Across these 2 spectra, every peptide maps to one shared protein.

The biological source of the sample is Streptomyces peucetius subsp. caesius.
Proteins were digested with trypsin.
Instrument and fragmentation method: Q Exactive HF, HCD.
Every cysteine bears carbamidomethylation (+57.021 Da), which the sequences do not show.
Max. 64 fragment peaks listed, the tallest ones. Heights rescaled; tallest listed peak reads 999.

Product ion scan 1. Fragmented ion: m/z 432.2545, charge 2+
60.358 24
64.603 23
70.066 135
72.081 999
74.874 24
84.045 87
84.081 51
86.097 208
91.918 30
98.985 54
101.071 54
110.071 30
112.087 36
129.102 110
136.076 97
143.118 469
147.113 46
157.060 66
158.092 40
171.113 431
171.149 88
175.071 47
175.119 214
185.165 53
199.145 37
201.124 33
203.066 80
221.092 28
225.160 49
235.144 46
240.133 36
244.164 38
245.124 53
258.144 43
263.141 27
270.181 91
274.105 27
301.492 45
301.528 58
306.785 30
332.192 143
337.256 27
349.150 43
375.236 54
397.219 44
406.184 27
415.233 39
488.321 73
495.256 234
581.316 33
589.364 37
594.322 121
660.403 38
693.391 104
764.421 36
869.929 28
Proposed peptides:
1. VAVVYGQK (confidence 0.99)
Peak assignments: imm(V) = 72.081; imm(Q-17) = 84.045; imm(K-17) = 84.081; imm(Q) = 101.071; y1-18 = 129.102; imm(Y) = 136.076; a2 = 143.118; y1 = 147.113; b2 = 171.113; VV-28 internal = 171.149; VV internal = 199.145; YG internal = 221.092; VY-28 internal = 235.144; y2-17 = 258.144; VY internal = 263.141; b3 = 270.181; y3 = 332.192; YGQ internal = 349.150; y4 = 495.256; y5 = 594.322; y6 = 693.391; y7 = 764.421

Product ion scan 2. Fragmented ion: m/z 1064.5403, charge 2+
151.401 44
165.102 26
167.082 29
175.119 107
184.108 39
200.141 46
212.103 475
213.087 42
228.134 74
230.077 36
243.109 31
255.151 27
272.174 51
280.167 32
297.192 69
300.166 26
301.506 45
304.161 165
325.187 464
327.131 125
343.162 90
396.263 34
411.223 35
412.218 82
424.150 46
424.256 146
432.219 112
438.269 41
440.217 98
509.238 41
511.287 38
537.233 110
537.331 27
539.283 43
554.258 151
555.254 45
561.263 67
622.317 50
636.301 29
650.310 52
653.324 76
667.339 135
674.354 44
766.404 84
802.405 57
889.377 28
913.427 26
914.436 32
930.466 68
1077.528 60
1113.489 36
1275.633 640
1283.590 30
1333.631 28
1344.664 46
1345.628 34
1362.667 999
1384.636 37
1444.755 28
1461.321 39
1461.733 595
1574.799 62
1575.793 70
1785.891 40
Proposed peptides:
1. INDPNIVSPTFQQLEQER (confidence 0.99)
Peak assignments: y1 = 175.119; PN-28 internal = 184.108; a2 = 200.141; PN internal = 212.103; DP internal = 213.087; b2 = 228.134; ND internal = 230.077; y2 = 304.161; PNI internal = 325.187; NDP internal = 327.131; b3 = 343.162; a4 = 412.218; PNIV internal = 424.256; y3 = 432.219; b4 = 440.217; PNIVS internal = 511.287; b5-17 = 537.233; b5 = 554.258; y4 = 561.263; b6-17 = 650.310; b6 = 667.339; y5 = 674.354; b7 = 766.404; y6 = 802.405; y7-17 = 913.427; y7 = 930.466; y8 = 1077.528; y10 = 1275.633; y11-18 = 1344.664; y11-17 = 1345.628; y11 = 1362.667; y12 = 1461.733; y13 = 1574.799; y13 isotope = 1575.793; y15 = 1785.891

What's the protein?
UPF0182 protein OGH68_24340 (OGH68_24340, A0ABY6II32).

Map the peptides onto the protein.
INDPNIVSPTFQQLEQER (379-396), VAVVYGQK (852-859).

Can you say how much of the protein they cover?
Out of 988 residues, 26; that is 3%.